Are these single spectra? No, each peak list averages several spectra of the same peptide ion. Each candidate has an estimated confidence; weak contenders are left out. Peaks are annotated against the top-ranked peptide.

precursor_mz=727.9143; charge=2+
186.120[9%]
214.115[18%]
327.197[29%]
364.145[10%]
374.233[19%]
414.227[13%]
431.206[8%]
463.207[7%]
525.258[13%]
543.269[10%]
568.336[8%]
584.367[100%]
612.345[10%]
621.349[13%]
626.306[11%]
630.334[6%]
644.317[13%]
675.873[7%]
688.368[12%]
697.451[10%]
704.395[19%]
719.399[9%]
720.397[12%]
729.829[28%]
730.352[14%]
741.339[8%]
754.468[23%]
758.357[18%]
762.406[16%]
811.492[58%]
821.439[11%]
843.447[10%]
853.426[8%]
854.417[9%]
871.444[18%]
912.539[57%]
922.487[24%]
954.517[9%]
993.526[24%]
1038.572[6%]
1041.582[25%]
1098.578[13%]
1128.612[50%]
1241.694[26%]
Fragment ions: 374.233 -> y4; 584.367 -> y6 +PI; 697.451 -> y7 +I; 754.468 -> y8 +G; 811.492 -> y9 +G; 912.539 -> y10 +T; 1041.582 -> y11 +E; 1128.612 -> y12 +S; 1241.694 -> y13 +L; 621.349 -> y13++; 214.115 -> b2 +NV; 327.197 -> b3 +L; 414.227 -> b4 +S; 543.269 -> b5 +E; 644.317 -> b6 +T; 758.357 -> b8 +GG; 871.444 -> b9 +I; 612.345 -> y13-H2O++; 525.258 -> b5-H2O; 626.306 -> b6-H2O; 741.339 -> b8-NH3; 853.426 -> b9-H2O; 854.417 -> b9-NH3; 186.120 -> a2; 730.352 -> a8; 843.447 -> a9; 719.399 -> parent-NH3++; 431.206 -> int(LSET)
Best candidate: NVLSETGGIPIGIGK
Posterior probability: 0.99
Calculated monoisotopic mass: 1453.8140 Da
Explained intensity: 74%

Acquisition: Material from Zea mays was analysed. Fragmentation type: CID.